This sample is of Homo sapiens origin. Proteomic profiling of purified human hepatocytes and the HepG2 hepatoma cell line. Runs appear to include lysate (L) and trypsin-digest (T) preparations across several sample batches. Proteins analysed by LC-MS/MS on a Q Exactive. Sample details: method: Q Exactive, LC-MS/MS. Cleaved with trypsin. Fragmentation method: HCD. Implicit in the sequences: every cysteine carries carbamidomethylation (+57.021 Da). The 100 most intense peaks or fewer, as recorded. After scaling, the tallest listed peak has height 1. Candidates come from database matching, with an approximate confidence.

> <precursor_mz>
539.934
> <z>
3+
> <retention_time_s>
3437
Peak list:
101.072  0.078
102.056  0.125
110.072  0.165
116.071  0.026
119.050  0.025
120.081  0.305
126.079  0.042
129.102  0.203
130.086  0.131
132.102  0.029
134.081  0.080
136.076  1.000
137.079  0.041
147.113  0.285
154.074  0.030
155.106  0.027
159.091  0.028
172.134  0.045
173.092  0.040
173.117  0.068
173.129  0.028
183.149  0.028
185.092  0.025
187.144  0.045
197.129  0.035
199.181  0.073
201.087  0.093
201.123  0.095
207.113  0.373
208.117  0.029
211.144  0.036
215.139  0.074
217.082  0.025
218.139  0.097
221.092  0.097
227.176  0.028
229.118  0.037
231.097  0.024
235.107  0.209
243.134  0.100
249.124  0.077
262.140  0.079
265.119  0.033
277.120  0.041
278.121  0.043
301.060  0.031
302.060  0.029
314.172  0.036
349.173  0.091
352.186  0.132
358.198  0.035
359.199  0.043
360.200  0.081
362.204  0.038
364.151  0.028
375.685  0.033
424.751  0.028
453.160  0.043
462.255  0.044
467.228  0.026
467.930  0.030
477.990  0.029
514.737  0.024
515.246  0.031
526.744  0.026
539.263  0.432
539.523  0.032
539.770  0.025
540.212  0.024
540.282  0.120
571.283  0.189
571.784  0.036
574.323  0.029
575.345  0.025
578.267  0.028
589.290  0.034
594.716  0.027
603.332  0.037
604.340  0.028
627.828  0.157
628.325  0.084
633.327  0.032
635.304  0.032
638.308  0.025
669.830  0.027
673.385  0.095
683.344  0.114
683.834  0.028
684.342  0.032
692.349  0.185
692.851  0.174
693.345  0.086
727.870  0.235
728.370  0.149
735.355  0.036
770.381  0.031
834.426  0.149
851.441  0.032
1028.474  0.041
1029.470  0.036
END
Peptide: YAELLEEHRN[Deamidated]SQK - 0.85; else YAELLEEHRNSQ[Deamidated]K - 0.15
Too few site-determining ions to place the modification firmly.
Modifications: deamidation on N10; Calculated mass: 1616.7794 Da; Share of listed intensity explained: 57%; Bond coverage: 9 of 12; From protein: Alpha-taxilin (TXLNA, P40222)
Interpreted peaks for the first candidate: 101.072 = imm. Q, 102.056 = imm. E, 110.072 = imm. H, 129.102 = y1-H2O, 130.086 = y1-NH3, 136.076 = imm. Y, 137.079 = imm. Y isotope, 147.113 = y1, 173.092 = y3-NH3(2+), 199.181 = internal-LL-CO, 201.087 = internal-AE, 207.113 = a2, 208.117 = a2 isotope, 215.139 = internal-EL-CO, 227.176 = internal-LL, 235.107 = b2, 243.134 = internal-EL, 314.172 = internal-AEL, 362.204 = y3, 364.151 = b3, 514.737 = y8(2+), 571.283 = b9(2+), 571.784 = b9(2+) isotope, 627.828 = y10(2+), 628.325 = y10(2+) isotope, 633.327 = y5, 683.344 = y11-H2O(2+), 683.834 = y11-NH3(2+), 684.342 = y11-NH3(2+) isotope, 692.349 = y11(2+), 692.851 = y11(2+) isotope, 727.870 = y12(2+), 728.370 = y12(2+) isotope, 770.381 = y6, 1028.474 = y8, 1029.470 = y8 isotope